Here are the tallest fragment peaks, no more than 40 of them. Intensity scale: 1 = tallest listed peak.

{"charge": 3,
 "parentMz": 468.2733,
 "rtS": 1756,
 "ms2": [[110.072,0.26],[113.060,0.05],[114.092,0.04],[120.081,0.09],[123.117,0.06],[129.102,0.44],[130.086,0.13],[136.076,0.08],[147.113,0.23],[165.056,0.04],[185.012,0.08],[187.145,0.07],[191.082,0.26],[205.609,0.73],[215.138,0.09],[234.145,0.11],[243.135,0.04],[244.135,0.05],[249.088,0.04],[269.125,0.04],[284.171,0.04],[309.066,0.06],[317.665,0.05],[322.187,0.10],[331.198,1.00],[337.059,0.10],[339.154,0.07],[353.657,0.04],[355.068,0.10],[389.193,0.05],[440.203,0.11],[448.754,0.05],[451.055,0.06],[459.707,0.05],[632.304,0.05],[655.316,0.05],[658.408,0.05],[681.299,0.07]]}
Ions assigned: 147.113 y1; 234.145 y2; 331.198 y3; 658.408 y6; 632.304 b5; 129.102 y1-H2O; 130.086 y1-NH3
Peptide candidates:
- LKEM[Oxidation]NITLIPSK (confidence 90%)
Modifications: oxidation on M4
Calculated monoisotopic mass: 1401.7901 Da
Error: +5.6 ppm
Backbone bonds with an ion: 5 of 11
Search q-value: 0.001

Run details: Organism: Pyrococcus furiosus. Experimental condition: strain: HisOnly; material: His-tag affinity eluate from cell lysate; genotype: plasmid expressing 6xHis-tag only; treatment: pulldown bait: His-tag only (control); time: 12 hours growth; medium: half-strength SME with yeast extract, peptone, pyruvate; setting: 95 °C, anaerobic. Enzymatic digestion was performed using trypsin. Instrument of acquisition: Q Exactive HF.